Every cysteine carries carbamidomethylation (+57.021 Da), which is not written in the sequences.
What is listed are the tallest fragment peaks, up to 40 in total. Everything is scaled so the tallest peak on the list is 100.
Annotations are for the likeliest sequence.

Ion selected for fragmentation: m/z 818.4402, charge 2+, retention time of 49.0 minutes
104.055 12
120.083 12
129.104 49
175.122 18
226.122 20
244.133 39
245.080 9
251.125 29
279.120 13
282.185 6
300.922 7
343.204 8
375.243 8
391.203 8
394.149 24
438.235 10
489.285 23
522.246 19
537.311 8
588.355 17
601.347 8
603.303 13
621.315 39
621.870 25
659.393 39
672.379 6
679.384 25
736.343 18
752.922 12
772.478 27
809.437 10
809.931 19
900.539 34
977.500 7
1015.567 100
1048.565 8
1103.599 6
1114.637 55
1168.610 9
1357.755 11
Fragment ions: 175.122 [y1]; 375.243 [y3]; 489.285 [y4]; 588.355 [y5]; 659.393 [y6]; 772.478 [y7]; 900.539 [y8]; 1015.567 [y9]; 1114.637 [y10]; 621.870 [y11 2+]; 1357.755 [y12]; 679.384 [y12 2+]; 752.922 [y13 2+]; 279.120 [b2]; 394.149 [b3]; 522.246 [b4]; 621.315 [b5]; 736.343 [b6]; 603.303 [b5-H2O]; 251.125 [a2]; 809.437 [precursor-H2O 2+]; 809.931 [precursor-NH3 2+]; 244.133 [DK internal]; 343.204 [DKV internal]; 391.203 [FDK internal]; 104.055 [Imm-M]; 120.083 [Imm-F]
Top candidate: MFDKVDQLAVNSIR, probability 0.99
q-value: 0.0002 | Source protein: Transketolase (tkt, A0A1D2K664) | Position in protein: 1-14 | Protein's organism: Brochothrix thermosphacta | Order not fixed by the main ion series: S12-I13

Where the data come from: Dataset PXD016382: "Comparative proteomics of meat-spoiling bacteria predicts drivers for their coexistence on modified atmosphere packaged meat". Recorded for this sample: material: bacterial cells; medium: meat simulation medium; time: exponential growth phase. Digestion of the proteins employed trypsin. The mass spectrometer used was Q Exactive HF-X, with HCD as the fragmentation method.